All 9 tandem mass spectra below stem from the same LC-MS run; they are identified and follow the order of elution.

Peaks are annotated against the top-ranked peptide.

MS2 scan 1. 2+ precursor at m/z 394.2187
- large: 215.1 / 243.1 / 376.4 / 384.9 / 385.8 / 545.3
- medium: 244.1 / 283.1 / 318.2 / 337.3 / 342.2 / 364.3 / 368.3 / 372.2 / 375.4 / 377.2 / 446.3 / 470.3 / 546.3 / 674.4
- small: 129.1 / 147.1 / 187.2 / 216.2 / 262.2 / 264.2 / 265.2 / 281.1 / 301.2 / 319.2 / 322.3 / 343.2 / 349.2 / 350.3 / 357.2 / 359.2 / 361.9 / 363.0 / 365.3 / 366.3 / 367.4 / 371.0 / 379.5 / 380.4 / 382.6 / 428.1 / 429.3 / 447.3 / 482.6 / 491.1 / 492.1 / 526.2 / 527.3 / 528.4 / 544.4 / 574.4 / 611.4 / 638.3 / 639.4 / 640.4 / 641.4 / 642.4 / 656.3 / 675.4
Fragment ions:
147.1 → y1+
215.1 → a2+
243.1 → b2+
301.2 → y3-NH3+
318.2 → y3+
342.2 → b3+
384.9 → p-H2O++
446.3 → y4+
447.3 → y4+ M+1
470.3 → b4+
527.3 → b5+
545.3 → y5+
546.3 → y5+ M+1
674.4 → y6+
675.4 → y6+ M+1
Sequence: LEVQGNK - 99%
Chemical formula: C33H58N10O12 | Monoisotopic mass: 786.4236 Da | Precursor error: -0.9 ppm

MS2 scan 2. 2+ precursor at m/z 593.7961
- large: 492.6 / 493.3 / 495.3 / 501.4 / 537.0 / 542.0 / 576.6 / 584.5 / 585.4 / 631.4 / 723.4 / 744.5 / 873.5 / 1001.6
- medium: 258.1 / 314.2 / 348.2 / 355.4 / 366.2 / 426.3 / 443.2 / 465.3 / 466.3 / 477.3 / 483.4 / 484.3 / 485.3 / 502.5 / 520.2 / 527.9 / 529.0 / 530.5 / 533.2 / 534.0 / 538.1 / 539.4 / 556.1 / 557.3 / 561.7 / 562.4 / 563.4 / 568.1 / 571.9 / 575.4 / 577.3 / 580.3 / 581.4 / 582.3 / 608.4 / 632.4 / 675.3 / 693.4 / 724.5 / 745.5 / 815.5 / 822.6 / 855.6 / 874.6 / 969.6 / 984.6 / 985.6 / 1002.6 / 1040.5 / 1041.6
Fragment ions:
314.2 → b3+
355.4 → y3+
426.3 → b4-NH3+
443.2 → b4+
484.3 → y4+
485.3 → y4+ M+1
501.4 → y8++
527.9 → y9-H2O++
537.0 → y9++
584.5 → p-H2O++
631.4 → y5+
632.4 → y5+ M+1
744.5 → y6+
745.5 → y6+ M+1
815.5 → b7-NH3+
855.6 → y7-H2O+
873.5 → y7+
874.6 → y7+ M+1
969.6 → b8+
984.6 → y8-NH3+
985.6 → y8-NH3+ M+1
1001.6 → y8+
1002.6 → y8+ M+1
1040.5 → b9+
Sequence: NAQELFEHAK - 99%
Chemical formula: C52H79N15O17 | Monoisotopic mass: 1185.5778 Da | Precursor error: -0.2 ppm

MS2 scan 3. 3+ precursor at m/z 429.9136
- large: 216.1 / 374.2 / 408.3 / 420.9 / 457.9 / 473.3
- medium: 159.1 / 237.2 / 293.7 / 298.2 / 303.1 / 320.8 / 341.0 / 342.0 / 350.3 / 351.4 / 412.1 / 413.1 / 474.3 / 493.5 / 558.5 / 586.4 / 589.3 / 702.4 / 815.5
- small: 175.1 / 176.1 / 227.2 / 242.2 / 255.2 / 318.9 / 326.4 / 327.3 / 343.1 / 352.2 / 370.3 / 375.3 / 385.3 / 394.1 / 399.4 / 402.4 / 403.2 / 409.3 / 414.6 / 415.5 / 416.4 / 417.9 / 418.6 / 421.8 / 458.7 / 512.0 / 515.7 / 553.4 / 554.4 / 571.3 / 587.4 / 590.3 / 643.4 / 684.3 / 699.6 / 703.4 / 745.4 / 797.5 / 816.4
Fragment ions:
175.1 → y1+
237.2 → y4++
293.7 → y5++
303.1 → y2+
350.3 → y6++
374.2 → y3+
375.3 → y3+ M+1
408.3 → b8++
457.9 → b9++
473.3 → y4+
474.3 → y4+ M+1
493.5 → b10++
558.5 → y10++
571.3 → b6-H2O+
586.4 → y5+
587.4 → y5+ M+1
589.3 → b6+
590.3 → b6+ M+1
684.3 → b7-H2O+
699.6 → y6+
702.4 → b7+
703.4 → b7+ M+1
815.5 → b8+
816.4 → b8+ M+1
Sequence: TAESTVLIVAQR - 98%
Chemical formula: C55H98N16O19 | Monoisotopic mass: 1286.7194 Da | Precursor error: -0.3 ppm

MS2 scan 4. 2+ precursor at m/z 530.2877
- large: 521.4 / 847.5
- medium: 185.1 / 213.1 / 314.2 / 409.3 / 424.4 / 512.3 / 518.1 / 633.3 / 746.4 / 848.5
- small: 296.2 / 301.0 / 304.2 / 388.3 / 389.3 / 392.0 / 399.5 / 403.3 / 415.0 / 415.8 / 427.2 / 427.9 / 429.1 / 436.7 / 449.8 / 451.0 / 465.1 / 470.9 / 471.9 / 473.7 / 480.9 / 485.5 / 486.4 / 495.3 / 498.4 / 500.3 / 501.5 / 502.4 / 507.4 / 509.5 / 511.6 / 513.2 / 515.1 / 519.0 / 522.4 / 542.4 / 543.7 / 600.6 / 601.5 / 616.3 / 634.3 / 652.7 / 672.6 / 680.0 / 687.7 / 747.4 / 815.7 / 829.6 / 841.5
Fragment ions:
185.1 → a2+
213.1 → b2+
304.2 → y2+
314.2 → b3+
409.3 → b4-H2O+
424.4 → y7++
427.2 → b4+
518.1 → y4+
519.0 → y4+ M+1
521.4 → p-H2O++
633.3 → y5+
634.3 → y5+ M+1
746.4 → y6+
747.4 → y6+ M+1
847.5 → y7+
848.5 → y7+ M+1
Sequence: LVTLDDVER - 99%
Chemical formula: C45H78N12O17 | Monoisotopic mass: 1058.5608 Da | Precursor error: +0.1 ppm

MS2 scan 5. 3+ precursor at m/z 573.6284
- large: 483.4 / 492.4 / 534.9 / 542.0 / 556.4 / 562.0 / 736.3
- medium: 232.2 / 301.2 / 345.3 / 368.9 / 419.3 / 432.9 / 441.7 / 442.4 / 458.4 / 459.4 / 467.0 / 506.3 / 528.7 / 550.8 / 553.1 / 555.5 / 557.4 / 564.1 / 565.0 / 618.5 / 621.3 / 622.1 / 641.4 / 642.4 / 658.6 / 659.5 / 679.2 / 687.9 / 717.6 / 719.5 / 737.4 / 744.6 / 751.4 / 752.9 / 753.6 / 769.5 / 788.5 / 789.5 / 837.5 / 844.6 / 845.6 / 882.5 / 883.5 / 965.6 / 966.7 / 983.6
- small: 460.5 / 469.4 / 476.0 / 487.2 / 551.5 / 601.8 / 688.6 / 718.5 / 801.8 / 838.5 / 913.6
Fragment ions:
232.2 → y2+
345.3 → y3+
368.9 → y6++
419.3 → y7++
432.9 → b9-H2O++
459.4 → y4+
460.5 → y4+ M+1
476.0 → y8++
483.4 → b10-H2O++
492.4 → b10++
556.4 → y5-NH3+
557.4 → y5-NH3+ M+1
687.9 → b13++
736.3 → y6+
737.4 → y6+ M+1
744.6 → b14++
751.4 → b8-H2O+
769.5 → b8+
837.5 → y7+
838.5 → y7+ M+1
882.5 → b9+
883.5 → b9+ M+1
965.6 → b10-H2O+
966.7 → b10-H2O+ M+1
983.6 → b10+
Sequence: VPSESAPTLTYNNIGR - 90%
Chemical formula: C74H119N21O26 | Monoisotopic mass: 1717.8635 Da | Precursor error: -0.1 ppm

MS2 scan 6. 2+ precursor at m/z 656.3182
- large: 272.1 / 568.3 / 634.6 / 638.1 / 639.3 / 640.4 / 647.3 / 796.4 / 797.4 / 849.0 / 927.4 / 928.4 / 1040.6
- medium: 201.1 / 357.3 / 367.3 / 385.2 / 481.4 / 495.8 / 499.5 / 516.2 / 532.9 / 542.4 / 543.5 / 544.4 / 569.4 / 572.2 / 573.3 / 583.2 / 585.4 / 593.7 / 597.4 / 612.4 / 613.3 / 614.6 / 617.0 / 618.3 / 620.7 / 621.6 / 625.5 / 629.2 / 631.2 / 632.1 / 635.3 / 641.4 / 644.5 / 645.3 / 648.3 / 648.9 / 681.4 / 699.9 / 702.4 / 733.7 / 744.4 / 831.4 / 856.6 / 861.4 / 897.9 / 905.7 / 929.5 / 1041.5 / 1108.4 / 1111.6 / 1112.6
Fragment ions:
201.1 → b2+
272.1 → b3+
357.3 → a4+
367.3 → y3+ or b4-H2O+
385.2 → b4+
481.4 → y4+
516.2 → b5+
568.3 → y5+
569.4 → y5+ M+1
613.3 → b6-H2O+
647.3 → p-H2O++
681.4 → y6+
744.4 → b7+
796.4 → y7+
797.4 → y7+ M+1
831.4 → b8+
927.4 → y8+
928.4 → y8+ M+1
1040.6 → y9+
1041.5 → y9+ M+1
1111.6 → y10+
1112.6 → y10+ M+1
Sequence: AEAIMDLSNYGK - 99%
Chemical formula: C56H90N14O20S | Monoisotopic mass: 1310.6177 Da | Precursor error: +3.2 ppm

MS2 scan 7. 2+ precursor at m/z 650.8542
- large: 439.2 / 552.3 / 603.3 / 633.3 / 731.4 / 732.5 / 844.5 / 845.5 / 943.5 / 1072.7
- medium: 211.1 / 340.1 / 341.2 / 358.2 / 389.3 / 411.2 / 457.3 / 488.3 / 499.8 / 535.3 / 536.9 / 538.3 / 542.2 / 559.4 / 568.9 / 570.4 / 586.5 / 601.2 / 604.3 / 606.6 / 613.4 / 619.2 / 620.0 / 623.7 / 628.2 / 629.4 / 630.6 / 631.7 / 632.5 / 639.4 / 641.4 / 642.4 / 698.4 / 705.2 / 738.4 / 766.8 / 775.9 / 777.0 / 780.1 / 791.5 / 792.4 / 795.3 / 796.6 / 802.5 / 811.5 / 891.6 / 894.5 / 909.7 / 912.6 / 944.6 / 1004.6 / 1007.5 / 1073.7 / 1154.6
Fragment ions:
211.1 → b2-H2O+
340.1 → b3-H2O+
358.2 → b3+
389.3 → y3+
439.2 → b4-H2O+
457.3 → b4+
488.3 → y4+
536.9 → y9++
552.3 → b5-H2O+
570.4 → b5+
586.5 → y10++
603.3 → y5+
604.3 → y5+ M+1
698.4 → b6+
731.4 → y6+
732.5 → y6+ M+1
795.3 → b7-H2O+
844.5 → y7+
845.5 → y7+ M+1
894.5 → b8-H2O+
912.6 → b8+
943.5 → y8+
944.6 → y8+ M+1
1007.5 → b9-H2O+
1072.7 → y9+
1073.7 → y9+ M+1
1154.6 → b10+
Sequence: EVEVLQDVIEK - 99%
Chemical formula: C57H97N13O21 | Monoisotopic mass: 1299.6922 Da | Precursor error: +1.3 ppm

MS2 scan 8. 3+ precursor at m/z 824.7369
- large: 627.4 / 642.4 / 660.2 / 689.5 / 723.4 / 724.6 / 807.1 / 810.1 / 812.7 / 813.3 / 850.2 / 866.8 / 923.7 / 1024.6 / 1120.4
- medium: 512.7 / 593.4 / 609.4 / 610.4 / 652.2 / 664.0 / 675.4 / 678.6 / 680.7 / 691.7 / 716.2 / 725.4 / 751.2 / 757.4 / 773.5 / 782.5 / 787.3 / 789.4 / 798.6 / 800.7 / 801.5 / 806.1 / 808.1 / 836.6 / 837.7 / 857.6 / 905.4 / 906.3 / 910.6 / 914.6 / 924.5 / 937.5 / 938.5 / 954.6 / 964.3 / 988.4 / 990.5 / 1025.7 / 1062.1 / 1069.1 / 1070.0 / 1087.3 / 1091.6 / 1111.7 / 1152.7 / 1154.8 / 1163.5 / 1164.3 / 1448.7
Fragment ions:
609.4 → b6-H2O+
610.4 → b6-NH3+
627.4 → b6+
689.5 → b13++
691.7 → y13++
723.4 → y6+
757.4 → b7-NH3+
810.1 → b16-H2O++
836.6 → y7+
837.7 → y7+ M+1
850.2 → y16++
866.8 → b17-H2O++
923.7 → y17++
937.5 → y8+
938.5 → y8+ M+1
990.5 → b9+
1024.6 → y9+
1025.7 → y9+ M+1
1087.3 → y20++
1091.6 → b10+
1120.4 → b21++
1152.7 → y11+
1163.5 → b22++
1448.7 → b14+
Sequence: SVLNNVFTDTTQGASTIDM[Oxidation]QVSK - 90%
Chemical formula: C103H170N28O40S | Monoisotopic mass: 2471.1850 Da | Precursor error: +1.6 ppm

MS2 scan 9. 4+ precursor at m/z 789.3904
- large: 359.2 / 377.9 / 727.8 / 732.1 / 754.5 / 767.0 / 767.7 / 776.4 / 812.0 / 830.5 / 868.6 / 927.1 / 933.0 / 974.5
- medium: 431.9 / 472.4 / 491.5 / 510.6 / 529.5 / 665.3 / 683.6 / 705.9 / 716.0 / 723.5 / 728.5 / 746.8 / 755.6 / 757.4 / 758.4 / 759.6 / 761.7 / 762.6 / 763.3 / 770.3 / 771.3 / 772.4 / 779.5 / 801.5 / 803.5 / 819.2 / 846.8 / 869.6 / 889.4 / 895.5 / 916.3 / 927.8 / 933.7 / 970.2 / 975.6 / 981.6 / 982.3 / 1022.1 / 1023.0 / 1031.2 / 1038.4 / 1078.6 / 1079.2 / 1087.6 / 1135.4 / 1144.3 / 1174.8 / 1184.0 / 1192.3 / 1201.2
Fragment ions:
359.2 → y3+
377.9 → y7++
472.4 → y4+
491.5 → y9++
529.5 → y5+
754.5 → y7+
755.6 → y7+ M+1
767.0 → y14++
812.0 → b14++
830.5 → b7+
868.6 → y8+
869.6 → y8+ M+1
974.5 → b17++
981.6 → y9+
1031.2 → b18++
1087.6 → b19++
1144.3 → b20++
1192.3 → b21-H2O++
1201.2 → b21++
Sequence: VLPEEDM[Oxidation]PFM[Oxidation]ENGTPLDIILNPQGIPSR - 90%
Chemical formula: C138H220N34O46S2 | Monoisotopic mass: 3153.5362 Da | Precursor error: -1.2 ppm

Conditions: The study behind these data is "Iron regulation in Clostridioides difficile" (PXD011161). Organism: Clostridioides difficile 050-P50-2011. The study examines how Clostridioides difficile adapts to iron limitation and what role the ferric uptake regulator Fur plays, using transcriptomics, proteomics and metabolomics. Wild type and a fur mutant were grown in minimal medium with low (0.2 µM) or high (15 µM) iron and harvested in exponential phase. Conditions of this sample: material: cells (cytoplasmic proteome); genotype: wild type; treatment: high iron; dose: 15 µM iron; time: exponential growth phase; medium: Clostridium difficile minimal medium (CDMM). The protein sample was treated with trypsin for digestion. Instrument: LTQ Orbitrap Elite (fragmentation by CID). The fragment scans are low resolution (about ±0.5 m/z).